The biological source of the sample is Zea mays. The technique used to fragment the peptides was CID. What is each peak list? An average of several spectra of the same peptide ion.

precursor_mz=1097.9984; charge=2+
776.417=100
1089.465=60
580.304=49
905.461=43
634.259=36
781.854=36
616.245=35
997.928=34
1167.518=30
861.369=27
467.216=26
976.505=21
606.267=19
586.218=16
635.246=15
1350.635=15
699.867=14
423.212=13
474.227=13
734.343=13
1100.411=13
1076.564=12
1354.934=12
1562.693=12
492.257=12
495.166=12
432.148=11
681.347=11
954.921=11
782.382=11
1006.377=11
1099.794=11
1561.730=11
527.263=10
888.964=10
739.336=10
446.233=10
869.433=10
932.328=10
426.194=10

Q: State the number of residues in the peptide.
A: Residue count: 18.

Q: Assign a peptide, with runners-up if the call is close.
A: SLSWC[Carbamidomethyl]PDC[Carbamidomethyl]NVAEPVIYER
Match confidence: 0.99

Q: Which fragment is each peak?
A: a_4 at 446.233, y_3 at 467.216, b_4 at 474.227, y_4 at 580.304, internal PDC[Carbamidomethyl]NV at 586.218, a_5 at 606.267, b_5-18 at 616.245, b_5 at 634.259, y_6 at 776.417, y_14(2+) at 861.369, y_7 at 905.461, y_8 at 976.505, y_16(2+) at 997.928, b_8 at 1006.377, p-17(2+) at 1089.465, y_13 at 1561.730

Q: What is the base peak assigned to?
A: m/z 776.417 is assigned as y_6, that is, the last 6 residues (PVIYER), charge 1+.

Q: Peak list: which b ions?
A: b4, b5 and b8.